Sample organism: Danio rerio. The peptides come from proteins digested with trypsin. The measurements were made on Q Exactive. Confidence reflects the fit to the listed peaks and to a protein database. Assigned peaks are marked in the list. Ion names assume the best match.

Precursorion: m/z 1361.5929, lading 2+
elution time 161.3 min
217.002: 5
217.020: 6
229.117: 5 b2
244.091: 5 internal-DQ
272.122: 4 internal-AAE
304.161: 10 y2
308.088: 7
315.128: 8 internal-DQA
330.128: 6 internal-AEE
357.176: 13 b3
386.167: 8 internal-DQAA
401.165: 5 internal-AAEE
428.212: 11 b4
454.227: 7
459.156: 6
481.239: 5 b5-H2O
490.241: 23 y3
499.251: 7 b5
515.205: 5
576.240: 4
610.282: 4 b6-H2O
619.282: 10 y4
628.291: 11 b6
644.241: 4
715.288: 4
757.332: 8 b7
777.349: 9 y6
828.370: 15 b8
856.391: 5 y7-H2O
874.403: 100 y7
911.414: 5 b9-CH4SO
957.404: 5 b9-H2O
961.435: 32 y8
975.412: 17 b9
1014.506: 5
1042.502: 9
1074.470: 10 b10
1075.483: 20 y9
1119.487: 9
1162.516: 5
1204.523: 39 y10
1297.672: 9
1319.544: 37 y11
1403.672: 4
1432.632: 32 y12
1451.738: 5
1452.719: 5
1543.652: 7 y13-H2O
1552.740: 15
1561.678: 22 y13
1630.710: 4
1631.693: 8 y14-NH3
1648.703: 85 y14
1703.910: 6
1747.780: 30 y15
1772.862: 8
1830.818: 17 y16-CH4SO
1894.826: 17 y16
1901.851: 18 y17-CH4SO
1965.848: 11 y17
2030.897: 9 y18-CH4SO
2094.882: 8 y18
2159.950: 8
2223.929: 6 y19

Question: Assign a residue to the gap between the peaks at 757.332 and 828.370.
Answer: The peaks are 71.038 apart, matching alanine (A) with residue mass 71.037.

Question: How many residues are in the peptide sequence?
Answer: The peptide is 24 residues long.

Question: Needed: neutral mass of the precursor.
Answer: The value is 2721.171 Da, the product of (m/z − 1.00728) and 2.

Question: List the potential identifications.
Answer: LDQAAEEAM(+15.99)VSELDENSPGTEWER
Reliability: 0.99
Alternatives: none found

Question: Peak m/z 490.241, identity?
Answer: Ion: y3. m/z: 490.241. Corresponds to the last 3 residues (WER), charge 1+.

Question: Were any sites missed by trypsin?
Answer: None.